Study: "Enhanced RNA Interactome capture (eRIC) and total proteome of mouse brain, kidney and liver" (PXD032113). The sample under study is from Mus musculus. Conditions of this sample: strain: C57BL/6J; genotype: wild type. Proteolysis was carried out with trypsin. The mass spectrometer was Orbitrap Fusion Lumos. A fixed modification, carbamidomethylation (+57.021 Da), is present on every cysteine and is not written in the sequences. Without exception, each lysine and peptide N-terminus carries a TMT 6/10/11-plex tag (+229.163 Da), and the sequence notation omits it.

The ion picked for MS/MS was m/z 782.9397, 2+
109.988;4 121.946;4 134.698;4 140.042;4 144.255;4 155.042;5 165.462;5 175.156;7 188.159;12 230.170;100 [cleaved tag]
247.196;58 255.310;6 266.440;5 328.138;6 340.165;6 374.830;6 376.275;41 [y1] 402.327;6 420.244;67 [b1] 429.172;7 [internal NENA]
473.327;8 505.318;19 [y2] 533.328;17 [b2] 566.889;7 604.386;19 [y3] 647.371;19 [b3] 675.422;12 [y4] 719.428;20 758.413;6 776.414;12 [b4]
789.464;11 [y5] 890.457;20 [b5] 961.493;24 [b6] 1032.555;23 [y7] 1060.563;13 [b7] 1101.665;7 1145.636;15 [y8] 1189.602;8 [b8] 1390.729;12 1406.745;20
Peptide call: W(+3.99)LNENAVEK - strong
Chemical formula: C64[13C]8H115N15[15N]2O21; Monoisotopic mass: 1563.8663 Da; Matched intensity: 66%; Cleavages seen: 8 of 8; Stretches of unproven order: none